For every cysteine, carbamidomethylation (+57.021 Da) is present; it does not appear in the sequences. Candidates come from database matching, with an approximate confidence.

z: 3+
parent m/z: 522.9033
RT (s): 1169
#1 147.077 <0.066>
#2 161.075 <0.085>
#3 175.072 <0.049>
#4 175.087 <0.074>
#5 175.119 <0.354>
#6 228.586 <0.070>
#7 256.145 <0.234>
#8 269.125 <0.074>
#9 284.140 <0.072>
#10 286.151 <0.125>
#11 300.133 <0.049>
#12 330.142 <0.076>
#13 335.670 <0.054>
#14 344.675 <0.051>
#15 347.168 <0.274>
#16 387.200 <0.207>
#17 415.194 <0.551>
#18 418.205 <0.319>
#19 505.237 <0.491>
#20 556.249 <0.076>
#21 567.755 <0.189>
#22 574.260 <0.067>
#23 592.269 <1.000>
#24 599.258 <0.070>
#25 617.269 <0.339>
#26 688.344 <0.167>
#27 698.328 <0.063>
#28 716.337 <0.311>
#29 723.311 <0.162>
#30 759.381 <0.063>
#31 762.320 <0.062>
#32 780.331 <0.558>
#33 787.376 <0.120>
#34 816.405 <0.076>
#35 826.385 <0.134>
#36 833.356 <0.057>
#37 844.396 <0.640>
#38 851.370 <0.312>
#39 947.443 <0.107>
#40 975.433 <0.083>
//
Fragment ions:
mz,ion
175.12,y1
347.17,y3
688.34,y6
344.68,y6(2+)
286.15,b2
975.43,b9
330.14,y3-NH3
574.26,y5-NH3
335.67,y6-H2O(2+)
269.13,b2-NH3
Best hit: REGTGTEM(ox)PMIGDR picked at isotope +1 [low, 45%]
Observed mass: 1565.688 Da (M+1 peak)

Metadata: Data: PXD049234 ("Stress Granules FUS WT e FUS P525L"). The biological material was derived from Homo sapiens. The proteins were cleaved with trypsin. Spectra from Orbitrap Exploris 480, fragmentation method HCD.